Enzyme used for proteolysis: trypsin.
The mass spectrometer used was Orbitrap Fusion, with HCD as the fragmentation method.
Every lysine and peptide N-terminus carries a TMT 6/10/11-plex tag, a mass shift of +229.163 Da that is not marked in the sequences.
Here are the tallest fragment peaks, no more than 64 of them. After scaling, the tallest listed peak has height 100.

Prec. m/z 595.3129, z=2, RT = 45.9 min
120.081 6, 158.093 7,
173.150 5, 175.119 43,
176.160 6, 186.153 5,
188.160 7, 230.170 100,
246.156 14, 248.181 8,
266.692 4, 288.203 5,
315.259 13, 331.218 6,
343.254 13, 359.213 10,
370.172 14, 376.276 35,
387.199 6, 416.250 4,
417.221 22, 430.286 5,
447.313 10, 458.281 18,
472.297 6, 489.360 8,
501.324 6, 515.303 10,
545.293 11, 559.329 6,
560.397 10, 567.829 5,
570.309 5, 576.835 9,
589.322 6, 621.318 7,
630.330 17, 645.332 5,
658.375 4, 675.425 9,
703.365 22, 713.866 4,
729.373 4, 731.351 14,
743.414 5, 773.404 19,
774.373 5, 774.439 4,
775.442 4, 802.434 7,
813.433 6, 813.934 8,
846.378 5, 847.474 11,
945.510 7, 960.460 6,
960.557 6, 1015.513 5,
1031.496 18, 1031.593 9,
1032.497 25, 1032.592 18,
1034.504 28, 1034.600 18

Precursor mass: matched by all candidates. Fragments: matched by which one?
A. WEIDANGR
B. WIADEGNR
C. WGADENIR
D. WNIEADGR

Candidate A, WEIDANGR.

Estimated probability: 0.98
Ions assigned: 230.170 = whole tag; 175.119 = y1; 417.221 = y4; 773.404 = b4; 545.293 = b2; 158.093 = y1-NH3; 645.332 = y6; 1015.513 = b7; 774.373 = y7; 658.375 = b3; 416.250 = b1